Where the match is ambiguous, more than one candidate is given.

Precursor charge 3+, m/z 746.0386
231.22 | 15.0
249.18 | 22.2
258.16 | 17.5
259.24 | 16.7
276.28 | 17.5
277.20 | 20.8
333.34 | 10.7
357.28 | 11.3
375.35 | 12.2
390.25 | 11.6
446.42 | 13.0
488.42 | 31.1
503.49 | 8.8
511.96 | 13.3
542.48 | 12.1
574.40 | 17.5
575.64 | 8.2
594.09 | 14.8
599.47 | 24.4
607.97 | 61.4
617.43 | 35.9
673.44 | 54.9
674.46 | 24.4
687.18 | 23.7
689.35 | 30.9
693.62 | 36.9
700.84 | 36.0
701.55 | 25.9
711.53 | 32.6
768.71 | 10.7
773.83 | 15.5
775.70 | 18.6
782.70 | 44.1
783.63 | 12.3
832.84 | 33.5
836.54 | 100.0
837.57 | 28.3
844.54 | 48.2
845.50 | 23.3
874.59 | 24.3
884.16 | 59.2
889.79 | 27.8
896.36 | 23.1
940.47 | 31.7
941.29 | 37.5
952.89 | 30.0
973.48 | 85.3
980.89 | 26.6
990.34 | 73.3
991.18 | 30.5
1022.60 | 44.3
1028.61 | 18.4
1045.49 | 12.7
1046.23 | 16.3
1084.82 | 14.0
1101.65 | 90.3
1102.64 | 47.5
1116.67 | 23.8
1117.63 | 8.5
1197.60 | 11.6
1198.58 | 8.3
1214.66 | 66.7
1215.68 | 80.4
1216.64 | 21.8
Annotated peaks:
* 276.28 = y2
* 333.34 = y3
* 446.42 = y4
* 574.40 = y5
* 673.44 = y6
* 836.54 = y7
* 1022.60 = y8
* 511.96 = y8²⁺
* 884.16 = y15²⁺
* 940.47 = y16²⁺
* 990.34 = y17²⁺
* 258.16 = b2
* 357.28 = b3
* 1028.61 = b10
* 1214.66 = b11
* 607.97 = b11²⁺
* 700.84 = b12²⁺
* 782.70 = b13²⁺
* 952.89 = b16²⁺
* 1045.49 = b18²⁺
* 896.36 = b15²⁺ or b8-H2O
* 674.46 = y6 iso1
* 837.57 = y7 iso1
Assignment: AE(+57.02)VIDKNSGGWWYVQIGEK [50%] / (+57.02)-AEVIDKNSGGWWYVQIGEK [20%]
Neutral mass: 2235.094 Da

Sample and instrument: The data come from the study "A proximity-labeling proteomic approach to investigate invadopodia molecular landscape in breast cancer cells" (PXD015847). The sample was taken from Homo sapiens. Conditions of this sample: strain: MDA-MB-231; material: cells; extract: avidin pulldown of biotinylated proteins. Digest: trypsin. Spectra were acquired on LTQ Orbitrap Velos. Expect fragment mass errors of up to 0.5 m/z.